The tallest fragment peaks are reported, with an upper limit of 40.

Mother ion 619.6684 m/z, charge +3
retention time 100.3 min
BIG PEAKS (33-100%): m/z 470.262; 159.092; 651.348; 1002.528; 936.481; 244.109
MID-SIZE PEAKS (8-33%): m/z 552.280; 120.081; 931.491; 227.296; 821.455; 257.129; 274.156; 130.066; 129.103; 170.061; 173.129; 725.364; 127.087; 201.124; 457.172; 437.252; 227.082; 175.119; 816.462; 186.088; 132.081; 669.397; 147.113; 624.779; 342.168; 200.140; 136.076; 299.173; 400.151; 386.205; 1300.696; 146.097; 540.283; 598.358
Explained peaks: {"120.08": "F immonium", "129.10": "y(1)-H2O", "147.11": "y(1)", "159.09": "W immonium", "173.13": "internal IS-CO", "186.09": "internal AN", "200.14": "internal AK", "201.12": "internal IS", "244.11": "b(2)", "299.17": "internal IAN", "386.21": "internal SIAN", "470.26": "y(4)", "598.36": "y(5)", "669.40": "y(6)", "725.36": "b(7)-NH3", "816.46": "y(7)", "931.49": "y(8)", "1002.53": "y(9)", "1300.70": "y(12)"}
Best candidate: WGISIANIADFAKPPEK, 99%
Modifications: none; Calculated mass: 1855.9832 Da; Error: +0.1 ppm; Bond coverage: 9 of 16; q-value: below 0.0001; Protein's organism: Arabidopsis thaliana; Order not shown by the fragments: W1-G2, I3-I5, A6-I8, P14-E16

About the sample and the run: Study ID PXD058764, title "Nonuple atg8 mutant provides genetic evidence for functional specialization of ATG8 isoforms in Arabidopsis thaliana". The origin of the sample is Arabidopsis thaliana. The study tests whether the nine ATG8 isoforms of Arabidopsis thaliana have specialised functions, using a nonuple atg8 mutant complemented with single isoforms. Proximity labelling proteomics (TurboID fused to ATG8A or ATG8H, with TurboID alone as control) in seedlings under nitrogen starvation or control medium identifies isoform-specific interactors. Sample details: strain: Col-0; material: seedlings, 7-day-old; extract: streptavidin pull-down of biotinylated proteins, on-bead trypsin digest. The protease here was trypsin. Note that the data were acquired on Orbitrap Exploris 480 with HCD fragmentation.